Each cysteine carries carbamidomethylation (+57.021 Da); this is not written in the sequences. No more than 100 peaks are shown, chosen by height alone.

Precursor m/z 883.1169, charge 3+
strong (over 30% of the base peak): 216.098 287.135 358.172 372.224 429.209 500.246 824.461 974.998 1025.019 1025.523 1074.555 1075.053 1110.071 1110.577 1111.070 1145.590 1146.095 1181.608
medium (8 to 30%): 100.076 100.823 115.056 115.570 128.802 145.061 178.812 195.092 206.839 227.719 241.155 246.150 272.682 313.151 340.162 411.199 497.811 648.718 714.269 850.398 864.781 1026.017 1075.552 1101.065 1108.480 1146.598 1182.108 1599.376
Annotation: y21^2+i (1110.577) | b3 (216.098) | y3 (372.224) | y21^2 (1110.071) | b5 (358.172) | b7 (500.246) | y22^2 (1145.590) | y22^2+i (1146.095) | b6 (429.209) | b4 (287.135) | y7 (824.461) | y21^2+2i (1111.070) | b6-H2O (411.199) | b5-H2O (340.162) | y22^2+2i (1146.598) | y21-H2O^2 (1101.065) | b2 (145.061)
Proposed peptide: SGAAAAAVTTETAQ[+0.9840]HAQGAKPQVQPQK
Confidence: 0.50
Also possible: SGAAAAAVTTETAQHAQ[+0.9840]GAKPQVQPQK (confidence 0.35)
Positional isomers that this scan does not fully resolve.
Protein match: Ferrochelatase, mitochondrial (FECH, P22830); Location: 38-64; Species: Homo sapiens; Neutral mass: 2646.329 Da

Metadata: Origin (species): Homo sapiens. The protease used was trypsin. Frag. method: HCD.